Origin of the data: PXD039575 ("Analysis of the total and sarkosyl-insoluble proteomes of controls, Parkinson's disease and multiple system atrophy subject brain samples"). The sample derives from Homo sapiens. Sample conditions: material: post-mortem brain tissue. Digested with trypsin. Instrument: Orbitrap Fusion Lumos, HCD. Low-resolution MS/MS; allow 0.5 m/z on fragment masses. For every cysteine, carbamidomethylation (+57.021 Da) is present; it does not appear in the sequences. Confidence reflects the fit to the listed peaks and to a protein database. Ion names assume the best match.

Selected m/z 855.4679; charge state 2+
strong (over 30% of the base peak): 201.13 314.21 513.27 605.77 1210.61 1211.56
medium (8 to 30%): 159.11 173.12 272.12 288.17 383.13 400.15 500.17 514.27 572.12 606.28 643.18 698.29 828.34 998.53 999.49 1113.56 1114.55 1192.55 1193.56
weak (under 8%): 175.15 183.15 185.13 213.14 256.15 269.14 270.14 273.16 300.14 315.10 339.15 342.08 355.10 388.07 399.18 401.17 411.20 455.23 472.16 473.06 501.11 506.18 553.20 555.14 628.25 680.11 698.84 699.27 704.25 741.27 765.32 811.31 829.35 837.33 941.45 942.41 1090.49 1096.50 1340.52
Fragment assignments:
y1+ 175.15
y4+ 400.15
y5+ 513.27
y6+ 628.25
y8+ 828.34
y10+ 998.53
y11+ 1113.56
y12+ 1210.61
y12++ 605.77
y13++ 698.84
b2+ 201.13
b3+ 314.21
b4+ 500.17
y4-NH3+ 383.13
y8-NH3+ 811.31
y11-NH3+ 1096.50
y12-H2O+ 1192.55
y12-NH3+ 1193.56
b2-H2O+ 183.15
a2+ 173.12
W immonium 159.11
y4+ iso1 401.17
y5+ iso1 514.27
y8+ iso1 829.35
y10+ iso1 999.49
y11+ iso1 1114.55
y12+ iso1 1211.56
Call: TVLWPN(+0.98)GLSLDIPAGR (0.90)
Molecular formula: C78H124N20O23
Matched intensity: 71%
Bond coverage: 10 of 15
Protein match: Prolow-density lipoprotein receptor-related protein 1 (LRP1, Q07954)
Position in protein: 697-712